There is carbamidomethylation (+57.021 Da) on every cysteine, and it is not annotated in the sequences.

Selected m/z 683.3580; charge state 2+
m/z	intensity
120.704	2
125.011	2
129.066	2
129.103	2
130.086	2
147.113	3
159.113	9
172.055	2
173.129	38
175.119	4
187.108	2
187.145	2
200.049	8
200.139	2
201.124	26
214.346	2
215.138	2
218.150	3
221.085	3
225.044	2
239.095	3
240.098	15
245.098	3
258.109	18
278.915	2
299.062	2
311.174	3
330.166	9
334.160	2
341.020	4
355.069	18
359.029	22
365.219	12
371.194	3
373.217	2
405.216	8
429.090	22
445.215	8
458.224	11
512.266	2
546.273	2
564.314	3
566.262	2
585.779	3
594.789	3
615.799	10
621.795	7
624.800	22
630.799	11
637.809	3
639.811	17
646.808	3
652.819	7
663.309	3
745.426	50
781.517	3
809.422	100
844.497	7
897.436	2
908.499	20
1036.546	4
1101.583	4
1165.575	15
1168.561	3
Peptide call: SLEQVPM(ox)TVFAK (confidence 99%)
Modifications: oxidation on M7 | Elemental formula: C61H100N14O19S | Calculated monoisotopic mass: 1364.7010 Da | Explained intensity: 59% | Cleavages seen: 7 of 11 | Protein match: Uroporphyrinogen decarboxylase (LOC113508348, A0A7E5X401) | Protein positions: 249-260 | Observed mass: 1364.701 Da | Order not shown by the fragments: S1-L2, P6-V9
Assignments: 147.113 = y1; 218.150 = y2; 365.219 = y3; 809.422 = y7; 405.216 = y7++; 908.499 = y8; 1036.546 = y9; 201.124 = b2; 330.166 = b3; 458.224 = b4; 129.103 = y1-H2O; 130.086 = y1-NH3; 200.139 = y2-H2O; 745.426 = y7-CH4SO; 373.217 = y7-CH4SO++; 844.497 = y8-CH4SO; 173.129 = a2; 240.098 = internal EQ-H2O; 245.098 = internal PM(ox); 258.109 = internal EQ; 371.194 = internal LEQ; 445.215 = internal VPM(ox)T

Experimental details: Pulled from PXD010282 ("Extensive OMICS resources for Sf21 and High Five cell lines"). The study covers Spodoptera frugiperda and Trichoplusia ni. The sample: strain: High Five; material: cells; extract: tryptic peptides, high pH reversed-phase prefractionated; method: MaxQuant Andromeda peak list, HCD FTMS. Proteolysis was carried out with trypsin. The software merged each recognised isotope cluster into one peak at charge 1.